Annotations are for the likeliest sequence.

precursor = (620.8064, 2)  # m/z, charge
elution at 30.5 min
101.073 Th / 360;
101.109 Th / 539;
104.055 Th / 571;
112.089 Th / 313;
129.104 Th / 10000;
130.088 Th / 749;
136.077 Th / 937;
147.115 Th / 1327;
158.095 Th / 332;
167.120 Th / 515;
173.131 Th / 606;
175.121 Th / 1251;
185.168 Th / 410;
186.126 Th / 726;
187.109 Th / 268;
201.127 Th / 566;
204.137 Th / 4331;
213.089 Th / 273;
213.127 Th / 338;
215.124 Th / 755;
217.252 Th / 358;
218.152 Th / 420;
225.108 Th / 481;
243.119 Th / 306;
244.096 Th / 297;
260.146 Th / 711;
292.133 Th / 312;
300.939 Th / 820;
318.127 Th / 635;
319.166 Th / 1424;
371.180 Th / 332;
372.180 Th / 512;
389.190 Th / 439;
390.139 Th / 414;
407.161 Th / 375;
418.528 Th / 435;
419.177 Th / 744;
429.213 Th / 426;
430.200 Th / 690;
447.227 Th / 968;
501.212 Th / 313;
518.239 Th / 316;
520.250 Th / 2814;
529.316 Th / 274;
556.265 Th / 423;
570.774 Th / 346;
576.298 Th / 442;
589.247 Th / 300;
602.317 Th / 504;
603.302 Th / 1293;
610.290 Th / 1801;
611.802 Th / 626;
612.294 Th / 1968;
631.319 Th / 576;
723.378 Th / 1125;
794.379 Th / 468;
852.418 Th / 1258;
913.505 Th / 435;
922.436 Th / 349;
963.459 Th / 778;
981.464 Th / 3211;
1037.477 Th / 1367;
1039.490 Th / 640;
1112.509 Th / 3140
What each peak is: y1-H2O at 129.104; y2 at 204.137; y8 at 981.464; y9 at 1112.509; int(LYQD) at 520.250; parent-NH3^2 at 612.294; y5 at 610.290; y3 at 319.166; b8 at 1037.477; y1 at 147.115; y7 at 852.418; y6 at 723.378; y4 at 447.227; imm(Y) at 136.077; y8-H2O at 963.459; y1-NH3 at 130.088; y2-H2O at 186.126; b2 at 260.146; y4-NH3 at 430.200; parent-H2O^2 at 611.802; b5 at 631.319; imm(M) at 104.055; a1 at 101.109; int(EEL) at 372.180; b6 at 794.379; b3 at 389.190; y4-H2O at 429.213; int(MEE) at 390.139; int(YQD) at 407.161; imm(Q) at 101.073; b7 at 922.436; b3-H2O at 371.180; b4 at 518.239; b4-NH3 at 501.212; int(YQ) at 292.133; b2-NH3 at 243.119; int(QD) at 244.096; y2-NH3 at 187.109
Proposed peptides:
1. KMEELYQDGK: 99%
Mods: none
Chemical formula: C53H85N13O19S
Cleavages seen: 9 of 9
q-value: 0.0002
Organism: Carnobacterium maltaromaticum

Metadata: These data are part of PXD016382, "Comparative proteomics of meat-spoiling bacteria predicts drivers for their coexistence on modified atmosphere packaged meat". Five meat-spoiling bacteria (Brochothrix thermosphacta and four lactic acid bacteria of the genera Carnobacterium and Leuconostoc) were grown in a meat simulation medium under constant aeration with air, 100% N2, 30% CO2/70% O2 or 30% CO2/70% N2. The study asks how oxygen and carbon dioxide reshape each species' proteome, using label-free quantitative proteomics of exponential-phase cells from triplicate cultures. Recorded for this sample: material: bacterial cells; medium: meat simulation medium; time: exponential growth phase. Proteins were proteolysed with trypsin. Mass spectrometer: Q Exactive HF-X. Fragmentation method: HCD.